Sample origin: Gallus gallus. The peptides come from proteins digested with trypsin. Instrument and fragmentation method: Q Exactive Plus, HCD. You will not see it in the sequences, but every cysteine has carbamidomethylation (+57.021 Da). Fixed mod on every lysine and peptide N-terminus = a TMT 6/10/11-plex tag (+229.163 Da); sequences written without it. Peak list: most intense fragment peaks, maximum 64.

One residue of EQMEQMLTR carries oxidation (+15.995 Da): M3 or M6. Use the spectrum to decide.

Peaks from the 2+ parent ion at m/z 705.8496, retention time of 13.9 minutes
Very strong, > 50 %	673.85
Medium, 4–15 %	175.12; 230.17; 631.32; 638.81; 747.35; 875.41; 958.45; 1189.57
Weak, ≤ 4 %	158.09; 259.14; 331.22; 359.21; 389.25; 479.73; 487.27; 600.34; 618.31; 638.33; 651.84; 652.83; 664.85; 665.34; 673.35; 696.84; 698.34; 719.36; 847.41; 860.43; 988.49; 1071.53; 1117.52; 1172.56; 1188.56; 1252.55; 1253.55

Site = M6; peptide = EQMEQM[Oxidation]LTR. Localization to M6 is in line with b(3) at 618.31, b(4) at 747.35 and b(5) at 875.41; localization to M3 is not.

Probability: 0.99
Fragment ions:
- 175.12: y(1)
- 389.25: y(3)
- 359.21: b(1)
- 487.27: b(2)
- 618.31: b(3)
- 747.35: b(4)
- 875.41: b(5)
- 158.09: y(1)-17
- 259.14: y(2)-17
- 600.34: y(5)-64
- 860.43: y(7)-64
- 988.49: y(8)-64
- 958.45: b(6)-64
- 1071.53: b(7)-64
- 1117.52: b(7)-18
- 331.22: a(1)
- 719.36: a(4)
- 673.85: precursor-64^2+
- 230.17: cleaved tag